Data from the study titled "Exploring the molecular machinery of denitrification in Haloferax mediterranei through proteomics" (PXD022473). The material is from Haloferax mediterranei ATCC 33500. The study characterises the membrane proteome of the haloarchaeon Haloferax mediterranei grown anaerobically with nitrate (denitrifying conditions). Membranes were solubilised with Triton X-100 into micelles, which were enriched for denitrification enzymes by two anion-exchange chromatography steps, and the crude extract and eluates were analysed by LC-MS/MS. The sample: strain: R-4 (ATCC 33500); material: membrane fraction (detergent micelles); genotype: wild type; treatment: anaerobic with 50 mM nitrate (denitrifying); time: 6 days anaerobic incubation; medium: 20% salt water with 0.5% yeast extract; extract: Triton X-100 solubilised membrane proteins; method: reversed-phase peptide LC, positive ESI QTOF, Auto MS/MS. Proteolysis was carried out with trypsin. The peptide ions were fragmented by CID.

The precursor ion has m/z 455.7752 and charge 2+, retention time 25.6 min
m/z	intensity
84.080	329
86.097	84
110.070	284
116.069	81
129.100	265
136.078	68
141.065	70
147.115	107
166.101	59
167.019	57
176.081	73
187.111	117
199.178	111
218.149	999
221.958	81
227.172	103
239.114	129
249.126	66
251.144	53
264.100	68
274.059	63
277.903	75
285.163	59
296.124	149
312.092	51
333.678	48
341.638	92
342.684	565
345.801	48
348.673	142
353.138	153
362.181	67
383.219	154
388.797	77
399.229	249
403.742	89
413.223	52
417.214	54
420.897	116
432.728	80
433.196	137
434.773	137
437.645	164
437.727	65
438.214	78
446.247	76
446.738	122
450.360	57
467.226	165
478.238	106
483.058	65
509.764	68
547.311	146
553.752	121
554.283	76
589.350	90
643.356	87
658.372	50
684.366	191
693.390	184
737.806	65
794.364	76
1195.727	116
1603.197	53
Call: LLHTIDAK - very strong, 98%
Modifications: none; Formula: C41H71N11O12; Monoisotopic mass: 909.5284 Da; Precursor error: +8.2 ppm; Matched intensity: 47%; Backbone bonds with an ion: 5 of 7; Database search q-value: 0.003; Protein match: ABC transporter substrate-binding protein (tppA, I3R0K5); Measured neutral mass: 909.536 Da
Peak assignments: 147.115 y1 +K | 218.149 y2 +A | 547.311 y5 +TID | 684.366 y6 +H | 342.684 y6++ | 399.229 y7++ +L | 227.172 b2 +LL | 693.390 b6 | 129.100 y1-H2O | 333.678 y6-H2O++ | 199.178 a2 | 467.226 HTID internal | 84.080 K-NH3 immonium | 86.097 L/I immonium | 110.070 H immonium